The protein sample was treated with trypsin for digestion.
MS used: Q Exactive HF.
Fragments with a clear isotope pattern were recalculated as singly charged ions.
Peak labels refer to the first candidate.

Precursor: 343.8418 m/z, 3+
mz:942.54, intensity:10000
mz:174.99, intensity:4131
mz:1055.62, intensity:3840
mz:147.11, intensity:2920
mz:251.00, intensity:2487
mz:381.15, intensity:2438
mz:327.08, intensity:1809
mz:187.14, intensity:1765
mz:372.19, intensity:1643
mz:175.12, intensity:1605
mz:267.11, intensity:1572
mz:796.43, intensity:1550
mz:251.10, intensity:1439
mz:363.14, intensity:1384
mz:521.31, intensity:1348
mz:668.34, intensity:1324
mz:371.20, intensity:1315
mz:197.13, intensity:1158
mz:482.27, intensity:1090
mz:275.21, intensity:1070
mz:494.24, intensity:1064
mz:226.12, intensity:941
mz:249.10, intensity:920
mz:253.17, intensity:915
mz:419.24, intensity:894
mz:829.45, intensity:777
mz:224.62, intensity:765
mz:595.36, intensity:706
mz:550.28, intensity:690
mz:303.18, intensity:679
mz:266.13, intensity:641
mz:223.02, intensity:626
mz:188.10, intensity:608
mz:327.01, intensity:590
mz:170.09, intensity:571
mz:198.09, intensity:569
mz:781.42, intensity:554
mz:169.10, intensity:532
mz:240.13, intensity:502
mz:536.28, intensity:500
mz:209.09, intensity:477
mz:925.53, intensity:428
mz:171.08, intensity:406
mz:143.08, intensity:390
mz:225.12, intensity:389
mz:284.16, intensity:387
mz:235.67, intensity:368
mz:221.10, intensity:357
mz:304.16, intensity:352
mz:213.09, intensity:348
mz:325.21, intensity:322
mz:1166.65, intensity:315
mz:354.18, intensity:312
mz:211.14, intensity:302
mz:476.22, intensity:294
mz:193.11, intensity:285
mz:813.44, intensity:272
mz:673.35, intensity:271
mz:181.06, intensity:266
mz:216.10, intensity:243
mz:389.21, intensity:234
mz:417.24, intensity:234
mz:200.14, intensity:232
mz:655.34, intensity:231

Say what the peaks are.
147.11 [y1]; 249.10 [b2-H2O]; 267.11 [b2]; 363.14 [b3-H2O]; 371.20 [y3-H2O]; 372.19 [y3-NH3]; 381.15 [b3]; 389.21 [y3]; 476.22 [b4-H2O]; 494.24 [b4]; 536.28 [y4]

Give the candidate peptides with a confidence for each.
EHNIFQNK 0.99

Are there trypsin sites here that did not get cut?
Zero missed sites.

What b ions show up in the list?
b2, b3 and b4.

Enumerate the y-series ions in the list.
y1, y3 and y4.